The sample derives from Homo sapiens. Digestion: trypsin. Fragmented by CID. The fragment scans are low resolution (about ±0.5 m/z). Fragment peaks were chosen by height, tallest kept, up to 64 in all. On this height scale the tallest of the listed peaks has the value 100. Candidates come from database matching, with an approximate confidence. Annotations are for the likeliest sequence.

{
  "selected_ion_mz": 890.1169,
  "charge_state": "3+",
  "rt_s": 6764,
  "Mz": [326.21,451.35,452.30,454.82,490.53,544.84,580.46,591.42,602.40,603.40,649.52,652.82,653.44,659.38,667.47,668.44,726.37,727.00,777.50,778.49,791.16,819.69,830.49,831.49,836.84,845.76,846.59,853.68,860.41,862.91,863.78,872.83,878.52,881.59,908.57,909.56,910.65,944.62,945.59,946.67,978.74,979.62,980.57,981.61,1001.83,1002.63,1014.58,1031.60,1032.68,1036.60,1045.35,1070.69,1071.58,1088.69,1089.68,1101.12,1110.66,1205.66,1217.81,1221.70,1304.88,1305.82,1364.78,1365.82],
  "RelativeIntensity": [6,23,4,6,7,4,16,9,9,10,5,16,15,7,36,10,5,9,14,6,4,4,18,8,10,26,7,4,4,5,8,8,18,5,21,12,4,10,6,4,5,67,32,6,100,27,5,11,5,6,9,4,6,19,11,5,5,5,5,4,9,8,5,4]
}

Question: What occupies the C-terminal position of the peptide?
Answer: K (lysine).

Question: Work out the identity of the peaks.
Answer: y1 (451.35) | y1 isotope (452.30) | y7++ (544.84) | y2 (580.46) | b4 (591.42) | b9++ (603.40) | y3-H2O (649.52) | b10++ (652.82) | y3 (667.47) | y3 isotope (668.44) | b11++ (726.37) | b5 (777.50) | b5 isotope (778.49) | b12++ (791.16) | b13++ (819.69) | y4 (830.49) | y4 isotope (831.49) | y12++ (845.76) | b14++ (862.91) | b6 (908.57) | b6 isotope (909.56) | y5 (944.62) | y5 isotope (945.59) | b7 (979.62) | b7 isotope (980.57) | b16++ (1001.83) | y6-NH3 (1014.58) | y6 (1031.60) | y6 isotope (1032.68) | b17++ (1045.35) | y7-H2O (1070.69) | y7-NH3 (1071.58) | y7 (1088.69) | y7 isotope (1089.68) | y17++ (1110.66) | b9 (1205.66) | y8 (1217.81) | b10 (1304.88) | b10 isotope (1305.82) | y9 (1364.78) | y9 isotope (1365.82)

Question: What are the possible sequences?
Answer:
#1 (tmtpro)-GSAAWMAPEVFEGSNYSEK(tmtpro)	99%